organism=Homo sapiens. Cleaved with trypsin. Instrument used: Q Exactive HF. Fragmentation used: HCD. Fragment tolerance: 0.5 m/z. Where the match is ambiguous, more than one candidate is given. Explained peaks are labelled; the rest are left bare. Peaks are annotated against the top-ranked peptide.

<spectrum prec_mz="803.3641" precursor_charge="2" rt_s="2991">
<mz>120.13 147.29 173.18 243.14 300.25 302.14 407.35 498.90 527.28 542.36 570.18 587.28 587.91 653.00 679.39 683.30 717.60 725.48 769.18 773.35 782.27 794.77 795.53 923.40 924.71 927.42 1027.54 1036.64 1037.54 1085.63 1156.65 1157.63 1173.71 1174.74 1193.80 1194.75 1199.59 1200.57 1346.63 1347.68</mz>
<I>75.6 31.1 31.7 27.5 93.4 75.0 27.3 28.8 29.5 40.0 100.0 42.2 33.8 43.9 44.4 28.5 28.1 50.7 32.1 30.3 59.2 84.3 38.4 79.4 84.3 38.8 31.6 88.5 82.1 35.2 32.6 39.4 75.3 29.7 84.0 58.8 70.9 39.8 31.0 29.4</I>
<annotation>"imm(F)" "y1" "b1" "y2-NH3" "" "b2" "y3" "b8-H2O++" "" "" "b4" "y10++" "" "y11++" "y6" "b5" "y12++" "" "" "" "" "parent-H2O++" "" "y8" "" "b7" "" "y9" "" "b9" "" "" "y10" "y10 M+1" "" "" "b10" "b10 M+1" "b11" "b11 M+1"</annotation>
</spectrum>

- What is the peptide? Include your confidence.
  [+43.0058]-EEMHLEDSANFIK
Estimated probability: 90%